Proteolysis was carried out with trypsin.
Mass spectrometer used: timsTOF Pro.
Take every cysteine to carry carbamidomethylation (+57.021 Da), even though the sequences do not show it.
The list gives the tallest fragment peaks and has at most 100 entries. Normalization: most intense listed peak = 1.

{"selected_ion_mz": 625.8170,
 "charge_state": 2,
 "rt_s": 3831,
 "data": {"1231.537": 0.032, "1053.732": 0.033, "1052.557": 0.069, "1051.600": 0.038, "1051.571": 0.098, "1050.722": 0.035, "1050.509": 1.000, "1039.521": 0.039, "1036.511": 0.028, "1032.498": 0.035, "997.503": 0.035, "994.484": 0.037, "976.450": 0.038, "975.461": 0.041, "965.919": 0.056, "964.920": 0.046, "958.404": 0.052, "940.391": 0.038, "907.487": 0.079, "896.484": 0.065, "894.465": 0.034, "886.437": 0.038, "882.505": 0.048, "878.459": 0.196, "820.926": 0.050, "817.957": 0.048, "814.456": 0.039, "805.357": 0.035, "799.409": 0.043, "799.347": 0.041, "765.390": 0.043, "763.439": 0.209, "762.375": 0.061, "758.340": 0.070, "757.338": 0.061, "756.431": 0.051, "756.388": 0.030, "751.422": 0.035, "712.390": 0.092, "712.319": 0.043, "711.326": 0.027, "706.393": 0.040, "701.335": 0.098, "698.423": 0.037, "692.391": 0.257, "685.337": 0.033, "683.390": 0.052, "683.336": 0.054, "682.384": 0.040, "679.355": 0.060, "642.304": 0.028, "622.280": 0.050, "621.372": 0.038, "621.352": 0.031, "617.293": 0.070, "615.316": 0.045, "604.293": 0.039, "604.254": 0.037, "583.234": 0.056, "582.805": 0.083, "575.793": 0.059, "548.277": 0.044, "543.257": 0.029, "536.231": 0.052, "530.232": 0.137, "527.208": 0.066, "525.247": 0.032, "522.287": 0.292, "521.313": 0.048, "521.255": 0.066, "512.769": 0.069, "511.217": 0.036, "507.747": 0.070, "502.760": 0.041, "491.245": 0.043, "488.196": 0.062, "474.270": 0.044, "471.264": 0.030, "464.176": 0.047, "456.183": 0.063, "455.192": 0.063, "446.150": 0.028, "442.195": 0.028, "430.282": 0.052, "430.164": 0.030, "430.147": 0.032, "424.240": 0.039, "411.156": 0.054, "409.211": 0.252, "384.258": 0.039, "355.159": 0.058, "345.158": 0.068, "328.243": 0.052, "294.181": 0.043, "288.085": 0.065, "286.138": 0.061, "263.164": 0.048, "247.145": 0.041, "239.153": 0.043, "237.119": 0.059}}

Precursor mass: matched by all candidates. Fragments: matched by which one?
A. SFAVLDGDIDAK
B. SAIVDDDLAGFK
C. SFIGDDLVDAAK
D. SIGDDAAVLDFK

D, which is SIGDDAAVLDFK. b and y ions with a match: 1 for A, 2 for B, 0 for C and 9 for D.

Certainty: 99%
Labelled peaks: y10 = 1050.509, y4 = 522.287, y6 = 692.391, y3 = 409.211, y7 = 763.439, y8 = 878.459, prec-NH3++ = 617.293, b5 = 488.196, int(IGD) = 286.138, b4-H2O = 355.159, y2 = 294.181, y9-H2O = 975.461, y9-NH3 = 976.450, y10-H2O = 1032.498, y5 = 621.352, b8-H2O = 711.326